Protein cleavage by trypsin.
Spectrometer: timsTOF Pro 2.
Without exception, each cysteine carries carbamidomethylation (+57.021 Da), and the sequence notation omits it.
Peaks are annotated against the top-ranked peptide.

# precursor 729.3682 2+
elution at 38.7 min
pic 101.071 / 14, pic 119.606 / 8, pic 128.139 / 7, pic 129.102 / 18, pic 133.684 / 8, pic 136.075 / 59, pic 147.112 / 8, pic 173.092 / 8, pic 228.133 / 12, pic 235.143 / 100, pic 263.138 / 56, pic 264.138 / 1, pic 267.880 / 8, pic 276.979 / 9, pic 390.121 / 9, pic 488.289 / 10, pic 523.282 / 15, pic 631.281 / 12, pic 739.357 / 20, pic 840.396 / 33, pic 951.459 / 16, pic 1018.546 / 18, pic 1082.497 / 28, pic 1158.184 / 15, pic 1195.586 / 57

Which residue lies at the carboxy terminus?
Lysine, K.

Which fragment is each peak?
y1+ +K at 147.112, y4+ +TFQ at 523.282, y6+ +SE at 739.357, y7+ +T at 840.396, y9+ +NQ at 1082.497, y10+ +L at 1195.586, b2+ +YV at 263.138, y1-H2O+ at 129.102, a2+ at 235.143, internal-LN at 228.133, imm. Q at 101.071, imm. Y at 136.075

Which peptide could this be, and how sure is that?
YVLNQTSETFQK
Certainty: 99%